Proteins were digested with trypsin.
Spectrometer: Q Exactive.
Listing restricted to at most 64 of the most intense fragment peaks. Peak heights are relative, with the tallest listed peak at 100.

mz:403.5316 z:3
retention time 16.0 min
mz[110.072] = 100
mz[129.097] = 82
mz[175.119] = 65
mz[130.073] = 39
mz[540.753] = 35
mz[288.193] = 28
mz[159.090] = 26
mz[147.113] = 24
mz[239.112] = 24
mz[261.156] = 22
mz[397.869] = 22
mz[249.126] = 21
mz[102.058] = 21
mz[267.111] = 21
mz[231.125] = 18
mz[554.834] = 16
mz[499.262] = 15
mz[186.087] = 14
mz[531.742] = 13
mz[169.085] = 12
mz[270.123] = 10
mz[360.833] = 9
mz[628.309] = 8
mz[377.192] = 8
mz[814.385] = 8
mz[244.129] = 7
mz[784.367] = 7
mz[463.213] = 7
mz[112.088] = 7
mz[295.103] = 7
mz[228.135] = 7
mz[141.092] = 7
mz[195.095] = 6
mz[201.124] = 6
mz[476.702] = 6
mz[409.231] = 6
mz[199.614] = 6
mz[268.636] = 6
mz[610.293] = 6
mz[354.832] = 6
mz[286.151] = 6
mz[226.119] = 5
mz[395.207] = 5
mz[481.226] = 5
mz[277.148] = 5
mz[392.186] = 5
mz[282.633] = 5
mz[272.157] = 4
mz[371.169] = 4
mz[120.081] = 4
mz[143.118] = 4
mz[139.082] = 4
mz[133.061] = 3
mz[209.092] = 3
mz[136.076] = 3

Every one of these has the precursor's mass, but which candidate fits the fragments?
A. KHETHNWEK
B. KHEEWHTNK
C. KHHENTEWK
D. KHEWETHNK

D, sequence KHEWETHNK.

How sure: almost certain
Peak assignments:
y1 147.113
y2 261.156
y3++ 199.614
y4 499.262
y5 628.309
y6 814.385
y8++ 540.753
y8+++ 360.833
b3 395.207
b8++ 531.742
y2-NH3 244.129
y5-H2O 610.293
y7-H2O++ 463.213
b3-H2O 377.192
b4-NH3++ 282.633
immonium H 110.072
immonium W 159.090